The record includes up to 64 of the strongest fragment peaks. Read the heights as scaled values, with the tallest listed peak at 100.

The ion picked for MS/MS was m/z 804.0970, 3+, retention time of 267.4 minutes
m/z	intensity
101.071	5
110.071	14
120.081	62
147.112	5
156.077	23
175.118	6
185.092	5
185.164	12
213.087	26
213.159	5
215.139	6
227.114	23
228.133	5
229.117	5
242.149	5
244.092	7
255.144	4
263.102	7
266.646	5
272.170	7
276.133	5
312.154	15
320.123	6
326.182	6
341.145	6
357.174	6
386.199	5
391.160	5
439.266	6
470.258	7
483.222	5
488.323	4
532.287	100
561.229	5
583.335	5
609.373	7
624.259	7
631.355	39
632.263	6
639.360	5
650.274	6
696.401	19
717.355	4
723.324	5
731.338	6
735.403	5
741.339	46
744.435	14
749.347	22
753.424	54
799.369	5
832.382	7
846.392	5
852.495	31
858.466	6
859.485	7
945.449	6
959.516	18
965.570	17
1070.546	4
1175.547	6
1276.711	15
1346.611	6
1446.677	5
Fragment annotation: 156.077 = y(1); 227.114 = y(2); 326.182 = y(3); 439.266 = y(4); 609.373 = y(6); 696.401 = y(7); 753.424 = y(8); 852.495 = y(9); 965.570 = y(10); 1276.711 = y(13); 650.274 = b(7); 749.347 = b(8); 1346.611 = b(14); 735.403 = y(8)-H2O; 561.229 = b(6)-H2O; 632.263 = b(7)-H2O; 731.338 = b(8)-H2O; 832.382 = b(9)-H2O; 945.449 = b(10)-H2O; 185.092 = internal PD-CO; 185.164 = internal VL-CO; 213.087 = internal PD; 213.159 = internal VL; 215.139 = internal TL; 242.149 = internal AAV; 263.102 = internal DF; 312.154 = internal PDV; 386.199 = internal TLGN; 110.071 = imm(H); 120.081 = imm(F)
Leading candidate: GSDFTAAVTLGNPDVLVGSGILVAH
Confidence in the match: high
Could also be: n/a
Modifications: none
Chemical formula: C107H172N28O35
Theoretical neutral mass: 2409.2540 Da
Precursor mass error: +6.3 ppm
Cleavages seen: 13 of 24
Protein: Mitochondrial import receptor subunit TOM40 homolog (TOMM40, O96008)
Protein positions: 196-220
Residues whose order the peaks leave open: G1-A7, T9-N12, P13-D14, G20-I21

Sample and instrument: Taxon: Homo sapiens. Recorded for this sample: fraction: 04. Fragmentation mode: HCD.